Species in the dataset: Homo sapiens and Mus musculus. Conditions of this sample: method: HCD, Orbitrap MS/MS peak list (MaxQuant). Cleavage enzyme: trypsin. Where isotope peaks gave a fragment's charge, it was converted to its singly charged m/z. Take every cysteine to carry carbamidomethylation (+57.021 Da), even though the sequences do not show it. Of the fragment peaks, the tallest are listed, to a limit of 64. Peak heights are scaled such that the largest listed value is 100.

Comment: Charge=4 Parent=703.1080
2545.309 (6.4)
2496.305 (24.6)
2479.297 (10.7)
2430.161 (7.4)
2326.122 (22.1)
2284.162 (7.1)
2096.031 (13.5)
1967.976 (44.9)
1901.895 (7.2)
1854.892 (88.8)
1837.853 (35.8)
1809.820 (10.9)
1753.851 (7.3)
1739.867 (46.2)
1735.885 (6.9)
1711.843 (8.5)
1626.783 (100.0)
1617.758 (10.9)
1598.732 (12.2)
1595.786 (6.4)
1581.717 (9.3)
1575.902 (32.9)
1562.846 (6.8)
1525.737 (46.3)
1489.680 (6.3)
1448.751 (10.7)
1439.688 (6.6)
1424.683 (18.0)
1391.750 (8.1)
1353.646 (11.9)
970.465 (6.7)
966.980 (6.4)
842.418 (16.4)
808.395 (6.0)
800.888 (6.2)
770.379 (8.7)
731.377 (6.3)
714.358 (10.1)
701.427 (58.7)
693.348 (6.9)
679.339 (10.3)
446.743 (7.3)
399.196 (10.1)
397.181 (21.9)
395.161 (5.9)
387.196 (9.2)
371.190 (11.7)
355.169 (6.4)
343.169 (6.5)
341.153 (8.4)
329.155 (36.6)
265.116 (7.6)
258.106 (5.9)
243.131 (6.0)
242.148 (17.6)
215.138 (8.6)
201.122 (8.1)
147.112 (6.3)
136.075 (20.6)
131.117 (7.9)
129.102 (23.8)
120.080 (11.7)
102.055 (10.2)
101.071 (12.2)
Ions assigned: 101.071 immonium Q, 102.055 immonium E, 136.075 immonium Y, 215.138 internal IT, 242.148 b2, 243.131 internal EI, 258.106 internal QE, 371.190 b3, 714.358 b6, 842.418 b7, 1424.683 y11, 1525.737 y12, 1626.783 y13, 1739.867 y14, 1837.853 y15-17, 1854.892 y15, 1967.976 y16, 2096.031 y17, 2326.122 y19
Best match: IQEITEQLDITTSEYEKEKLNER
Confidence: good, 90%
PTMs: none | Chemical formula: C120H197N31O46 | Monoisotopic mass: 2808.4029 Da | Error: -0.0 ppm | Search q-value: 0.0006 | Species: Mus musculus | Measured neutral mass: 2808.403 Da | Residues the ladder does not order: I1-Q2, T5-E6, S13-R23